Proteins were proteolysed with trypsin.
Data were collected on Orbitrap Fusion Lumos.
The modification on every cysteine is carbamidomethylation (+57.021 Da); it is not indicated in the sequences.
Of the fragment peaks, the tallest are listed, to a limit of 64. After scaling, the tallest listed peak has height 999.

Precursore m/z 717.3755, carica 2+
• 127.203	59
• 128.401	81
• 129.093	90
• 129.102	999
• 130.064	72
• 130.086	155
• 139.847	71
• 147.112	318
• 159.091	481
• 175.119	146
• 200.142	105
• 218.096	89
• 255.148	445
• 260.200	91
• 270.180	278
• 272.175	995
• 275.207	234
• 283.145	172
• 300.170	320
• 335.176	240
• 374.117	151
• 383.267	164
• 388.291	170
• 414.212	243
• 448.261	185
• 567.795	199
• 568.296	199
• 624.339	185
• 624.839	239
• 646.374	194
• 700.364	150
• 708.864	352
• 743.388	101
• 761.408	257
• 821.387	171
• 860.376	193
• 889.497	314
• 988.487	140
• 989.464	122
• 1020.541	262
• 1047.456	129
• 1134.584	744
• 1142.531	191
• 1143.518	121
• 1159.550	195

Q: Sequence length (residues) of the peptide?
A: It contains 11 residues.

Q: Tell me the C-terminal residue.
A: It is lysine (K).

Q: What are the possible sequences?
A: WLNMKDEELKK 0.99

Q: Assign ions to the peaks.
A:
y1-H2O 129.102
a2 272.175
y9 1134.584
imm. W 159.091
parent-NH3++ 708.864
b2 300.170
y1 147.112
y7 889.497
y8 1020.541
y6 761.408
b3 414.212
y10++ isotope 624.839
y2 275.207
y9++ 567.795
y9++ isotope 568.296
b9 1159.550
y5 646.374
b9-NH3 1142.531
y10++ 624.339
y3 388.291
y1-NH3 130.086
int(DEE) 374.117
y6-H2O 743.388

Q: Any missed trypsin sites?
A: Uncut after K5 and K10; total 2.